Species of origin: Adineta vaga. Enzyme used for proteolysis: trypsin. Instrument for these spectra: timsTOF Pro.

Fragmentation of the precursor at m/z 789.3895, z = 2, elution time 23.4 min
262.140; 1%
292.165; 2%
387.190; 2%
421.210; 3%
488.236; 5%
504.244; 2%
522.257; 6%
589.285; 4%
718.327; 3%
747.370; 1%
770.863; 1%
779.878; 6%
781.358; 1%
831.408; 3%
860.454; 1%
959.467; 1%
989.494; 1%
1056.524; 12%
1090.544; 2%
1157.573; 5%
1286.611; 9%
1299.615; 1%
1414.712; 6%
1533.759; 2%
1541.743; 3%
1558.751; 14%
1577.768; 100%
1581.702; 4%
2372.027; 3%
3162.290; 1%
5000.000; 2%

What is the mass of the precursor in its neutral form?
That works out to 1576.764 Da: (m/z − 1.00728) × 2.

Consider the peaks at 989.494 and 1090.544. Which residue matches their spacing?
The distance between the peaks is 101.050, which fits the residue mass of threonine (T), 101.048.

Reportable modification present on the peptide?
Modifications to report: none.

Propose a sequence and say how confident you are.
YKETPQLETPEDK (prob. 0.99)

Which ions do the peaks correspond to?
1577.768: p; 1056.524: y(9); 1286.611: y(11); 522.257: b(4); 1414.712: y(12); 1157.573: y(10); 488.236: y(4); 589.285: y(5); 718.327: y(6); 831.408: y(7); 421.210: b(3); 292.165: b(2); 1090.544: b(9); 504.244: b(4)-H2O; 959.467: y(8); 747.370: b(6); 989.494: b(8); 860.454: b(7); 1299.615: b(11)-NH3; 262.140: y(2)

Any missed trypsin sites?
1 (after K2).

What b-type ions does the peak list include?
b2, b3, b4, b6, b7, b8 and b9.